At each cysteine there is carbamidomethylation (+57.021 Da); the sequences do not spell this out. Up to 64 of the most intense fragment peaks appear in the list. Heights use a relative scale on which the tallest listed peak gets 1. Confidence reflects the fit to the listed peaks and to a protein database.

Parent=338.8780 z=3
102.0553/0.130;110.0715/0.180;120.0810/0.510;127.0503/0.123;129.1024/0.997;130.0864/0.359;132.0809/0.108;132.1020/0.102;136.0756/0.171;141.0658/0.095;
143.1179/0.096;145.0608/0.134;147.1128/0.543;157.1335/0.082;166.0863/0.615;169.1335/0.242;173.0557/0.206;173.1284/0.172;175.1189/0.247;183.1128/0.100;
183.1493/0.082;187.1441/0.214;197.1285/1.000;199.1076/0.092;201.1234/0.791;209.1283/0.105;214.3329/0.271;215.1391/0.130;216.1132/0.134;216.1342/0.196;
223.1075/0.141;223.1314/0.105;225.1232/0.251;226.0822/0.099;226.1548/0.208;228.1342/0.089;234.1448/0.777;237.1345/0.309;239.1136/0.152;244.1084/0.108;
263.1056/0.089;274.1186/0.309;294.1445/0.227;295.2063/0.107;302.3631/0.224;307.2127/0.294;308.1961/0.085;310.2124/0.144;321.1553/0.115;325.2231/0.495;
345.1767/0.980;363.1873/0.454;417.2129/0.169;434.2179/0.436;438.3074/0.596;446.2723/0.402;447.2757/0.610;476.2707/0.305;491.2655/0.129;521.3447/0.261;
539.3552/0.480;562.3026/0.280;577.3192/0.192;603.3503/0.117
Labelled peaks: y_1 at 147.1128, y_2 at 234.1448, y_3 at 363.1873, y_4 at 476.2707, y_5 at 577.3192, b_2 at 226.1548, b_3 at 325.2231, b_4 at 438.3074, b_5 at 539.3552, y_1-H2O at 129.1024, y_1-NH3 at 130.0864, y_2-H2O at 216.1342, y_3-H2O at 345.1767, b_2-NH3 at 209.1283, b_3-H2O at 307.2127, b_3-NH3 at 308.1961, b_5-H2O at 521.3447, int(PVL) at 310.2124, imm. E at 102.0553
Best match: KPVLTIESK 99%
Formula: C46H83N11O14 | Calculated mass: 1013.6121 Da | Mass error: +0.1 ppm | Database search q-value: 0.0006 | From protein: TolA colicin import membrane protein (tolA, Q5ZV68) | Species: Legionella pneumophila | Order taken from the database: K1-P2

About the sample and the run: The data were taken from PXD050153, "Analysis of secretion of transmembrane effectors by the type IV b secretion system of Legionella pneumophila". The sample is from Legionella pneumophila. The digestion used trypsin. MS instrument: Q Exactive | fragmentation: HCD.